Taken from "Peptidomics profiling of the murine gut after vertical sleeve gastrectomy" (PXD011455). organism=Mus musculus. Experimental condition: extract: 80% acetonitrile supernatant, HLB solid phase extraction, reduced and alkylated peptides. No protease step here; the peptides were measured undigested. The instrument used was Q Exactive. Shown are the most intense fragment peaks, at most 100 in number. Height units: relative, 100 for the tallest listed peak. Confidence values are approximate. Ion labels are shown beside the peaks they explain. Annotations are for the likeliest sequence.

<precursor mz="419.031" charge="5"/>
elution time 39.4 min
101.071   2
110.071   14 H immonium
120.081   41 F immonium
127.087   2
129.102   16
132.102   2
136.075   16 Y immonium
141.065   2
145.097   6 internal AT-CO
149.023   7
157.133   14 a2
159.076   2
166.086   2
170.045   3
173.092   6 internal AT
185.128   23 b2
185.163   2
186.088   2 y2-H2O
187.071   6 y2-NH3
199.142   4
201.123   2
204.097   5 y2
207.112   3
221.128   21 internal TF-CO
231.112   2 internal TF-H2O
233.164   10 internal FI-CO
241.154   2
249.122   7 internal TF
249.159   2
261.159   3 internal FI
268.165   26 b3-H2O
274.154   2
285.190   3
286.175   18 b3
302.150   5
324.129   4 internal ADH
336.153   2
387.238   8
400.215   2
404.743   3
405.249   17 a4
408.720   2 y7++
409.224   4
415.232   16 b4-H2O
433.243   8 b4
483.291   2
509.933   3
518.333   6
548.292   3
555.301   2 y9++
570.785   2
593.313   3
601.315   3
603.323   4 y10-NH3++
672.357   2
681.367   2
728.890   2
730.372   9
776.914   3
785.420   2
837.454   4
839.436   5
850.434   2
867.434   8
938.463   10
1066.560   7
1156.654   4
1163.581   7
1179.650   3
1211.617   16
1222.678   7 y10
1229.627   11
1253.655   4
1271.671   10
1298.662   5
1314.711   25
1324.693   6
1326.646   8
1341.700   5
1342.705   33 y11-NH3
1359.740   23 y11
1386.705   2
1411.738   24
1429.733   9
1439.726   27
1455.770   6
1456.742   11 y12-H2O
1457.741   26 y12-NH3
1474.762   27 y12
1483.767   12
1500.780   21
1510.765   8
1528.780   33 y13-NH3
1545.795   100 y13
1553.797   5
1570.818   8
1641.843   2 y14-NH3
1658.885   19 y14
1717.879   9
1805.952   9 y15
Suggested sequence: IATFIADHIRHHAKYLNA (almost certain)
Modified residues: none
Theoretical neutral mass: 2090.1174 Da
Share of listed intensity explained: 59%
Cleavages seen: 10 of 17
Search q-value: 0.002
Protein: S-formylglutathione hydrolase (Esd, Q9R0P3)
Location: 265-282
Neutral mass: 2090.119 Da
Order taken from the database: I1-A2, R10-H11, H12-L16, N17-A18